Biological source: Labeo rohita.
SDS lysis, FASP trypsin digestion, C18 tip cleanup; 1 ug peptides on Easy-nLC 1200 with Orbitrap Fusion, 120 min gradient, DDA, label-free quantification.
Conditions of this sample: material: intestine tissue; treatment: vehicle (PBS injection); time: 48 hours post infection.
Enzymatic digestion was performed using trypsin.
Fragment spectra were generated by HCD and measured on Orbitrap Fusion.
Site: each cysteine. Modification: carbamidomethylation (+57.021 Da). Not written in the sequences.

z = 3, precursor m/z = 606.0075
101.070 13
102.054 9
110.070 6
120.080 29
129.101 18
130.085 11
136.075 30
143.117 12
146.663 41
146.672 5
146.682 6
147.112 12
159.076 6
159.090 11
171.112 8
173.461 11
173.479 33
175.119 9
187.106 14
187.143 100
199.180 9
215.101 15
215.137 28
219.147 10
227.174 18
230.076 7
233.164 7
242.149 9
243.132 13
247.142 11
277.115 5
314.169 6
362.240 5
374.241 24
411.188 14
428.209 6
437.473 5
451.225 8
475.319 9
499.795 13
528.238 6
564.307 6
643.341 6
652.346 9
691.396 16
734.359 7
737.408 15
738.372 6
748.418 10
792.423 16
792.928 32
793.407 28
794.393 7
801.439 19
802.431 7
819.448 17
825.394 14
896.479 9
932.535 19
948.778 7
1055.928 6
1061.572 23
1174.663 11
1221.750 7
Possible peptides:
1. TLQGLEIELQSELSKK | 99%
Molecular formula: C79H138N20O28 | Monoisotopic mass: 1814.9989 Da | Precursor error: +0.9 ppm | Share of listed intensity explained: 44% | Backbone bonds with an ion: 11 of 15 | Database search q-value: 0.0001 | Precursor neutral mass: 1815.001 Da | Order not fixed by the main ion series: T1-L2, G4-L5, S11-E12, S14-K15
Fragment assignments: 187.143 a2; 792.928 y14-17^2+; 215.137 b2; 1061.572 y9; 932.535 y8; 801.439 y14^2+; 129.101 y1-18; 819.448 y7; 792.423 y14-18^2+; 691.396 y6; 737.408 y13^2+; 101.070 Imm-Q; 147.112 y1; 1174.663 y10; 130.085 y1-17; 475.319 y4; 102.054 Imm-E; 652.346 y11^2+; 802.431 y7-17; 428.209 internal-QGLE; 643.341 y11-18^2+; 362.240 y3